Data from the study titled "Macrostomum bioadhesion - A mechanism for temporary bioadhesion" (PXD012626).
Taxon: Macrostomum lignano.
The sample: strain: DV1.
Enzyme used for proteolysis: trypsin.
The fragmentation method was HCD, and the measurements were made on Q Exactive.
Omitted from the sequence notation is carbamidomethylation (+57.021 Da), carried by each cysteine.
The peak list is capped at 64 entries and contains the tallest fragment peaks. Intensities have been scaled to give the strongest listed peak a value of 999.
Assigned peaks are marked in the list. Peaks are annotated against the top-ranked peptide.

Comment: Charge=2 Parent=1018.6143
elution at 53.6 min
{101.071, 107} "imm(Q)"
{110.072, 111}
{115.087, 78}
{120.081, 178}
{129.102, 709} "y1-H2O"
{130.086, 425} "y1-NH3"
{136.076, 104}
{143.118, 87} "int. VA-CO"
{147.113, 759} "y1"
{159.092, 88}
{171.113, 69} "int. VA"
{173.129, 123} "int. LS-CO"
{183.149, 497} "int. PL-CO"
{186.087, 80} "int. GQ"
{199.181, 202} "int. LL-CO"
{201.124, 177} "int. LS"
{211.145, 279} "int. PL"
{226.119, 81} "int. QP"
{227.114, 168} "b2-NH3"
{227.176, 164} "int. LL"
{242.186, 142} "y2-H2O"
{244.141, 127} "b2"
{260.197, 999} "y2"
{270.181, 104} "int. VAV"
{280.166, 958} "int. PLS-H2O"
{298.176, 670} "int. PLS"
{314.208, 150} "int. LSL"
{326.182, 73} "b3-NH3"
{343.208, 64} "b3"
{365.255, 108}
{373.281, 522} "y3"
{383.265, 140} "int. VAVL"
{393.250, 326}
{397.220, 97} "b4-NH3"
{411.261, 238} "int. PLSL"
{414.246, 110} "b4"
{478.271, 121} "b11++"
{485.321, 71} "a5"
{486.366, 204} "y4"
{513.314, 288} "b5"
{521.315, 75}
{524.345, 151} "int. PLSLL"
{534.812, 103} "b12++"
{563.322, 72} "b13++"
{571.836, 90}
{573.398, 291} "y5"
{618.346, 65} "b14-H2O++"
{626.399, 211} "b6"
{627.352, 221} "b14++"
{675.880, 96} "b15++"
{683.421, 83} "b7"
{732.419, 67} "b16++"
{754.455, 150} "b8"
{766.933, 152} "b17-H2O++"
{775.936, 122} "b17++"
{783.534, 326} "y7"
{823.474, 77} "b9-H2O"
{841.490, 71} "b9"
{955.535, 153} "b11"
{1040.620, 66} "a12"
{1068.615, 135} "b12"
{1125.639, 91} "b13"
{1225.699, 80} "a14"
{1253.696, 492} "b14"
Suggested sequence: SRVAVLGASGGIGQPLSLLLK
Probability: 0.99
Formula: C91H162N26O26
Error: -0.6 ppm
Share of listed intensity explained: 91%
Backbone bonds with an ion: 18 of 20
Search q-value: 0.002
Order not shown by the fragments: S1-R2